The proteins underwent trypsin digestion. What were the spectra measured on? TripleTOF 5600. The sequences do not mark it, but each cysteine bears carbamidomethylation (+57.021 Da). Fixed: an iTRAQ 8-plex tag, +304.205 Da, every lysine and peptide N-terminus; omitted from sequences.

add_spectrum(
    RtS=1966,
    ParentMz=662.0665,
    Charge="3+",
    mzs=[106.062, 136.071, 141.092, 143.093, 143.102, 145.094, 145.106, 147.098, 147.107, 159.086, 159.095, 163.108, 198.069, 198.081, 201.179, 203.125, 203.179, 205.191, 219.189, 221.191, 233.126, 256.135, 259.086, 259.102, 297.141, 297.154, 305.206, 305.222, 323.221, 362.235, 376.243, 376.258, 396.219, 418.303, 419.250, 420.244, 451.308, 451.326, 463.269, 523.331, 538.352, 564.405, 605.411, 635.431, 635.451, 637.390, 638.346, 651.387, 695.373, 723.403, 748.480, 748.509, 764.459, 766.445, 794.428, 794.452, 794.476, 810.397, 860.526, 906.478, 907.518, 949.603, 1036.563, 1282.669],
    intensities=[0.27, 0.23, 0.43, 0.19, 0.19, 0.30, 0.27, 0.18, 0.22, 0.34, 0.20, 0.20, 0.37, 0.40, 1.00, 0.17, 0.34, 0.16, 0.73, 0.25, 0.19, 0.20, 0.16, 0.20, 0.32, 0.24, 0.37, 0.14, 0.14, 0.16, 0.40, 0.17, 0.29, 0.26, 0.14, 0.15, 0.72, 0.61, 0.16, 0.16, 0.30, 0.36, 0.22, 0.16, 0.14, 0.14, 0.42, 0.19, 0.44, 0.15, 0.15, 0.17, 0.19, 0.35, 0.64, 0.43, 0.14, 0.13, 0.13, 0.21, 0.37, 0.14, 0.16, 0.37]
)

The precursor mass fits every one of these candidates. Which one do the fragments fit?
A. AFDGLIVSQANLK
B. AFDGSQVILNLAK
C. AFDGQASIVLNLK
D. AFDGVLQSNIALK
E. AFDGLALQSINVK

Select D (AFDGVLQSNIALK). b and y ions matched to peaks: 5 for A, 5 for B, 5 for C, 10 for D and 4 for E.

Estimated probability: 99%
Labelled peaks:
794.428: b5
451.326: y1
695.373: b4
638.346: b3
376.243: b1
907.518: b6
564.405: y2
766.445: a5
748.509: y4
635.431: y3
949.603: y6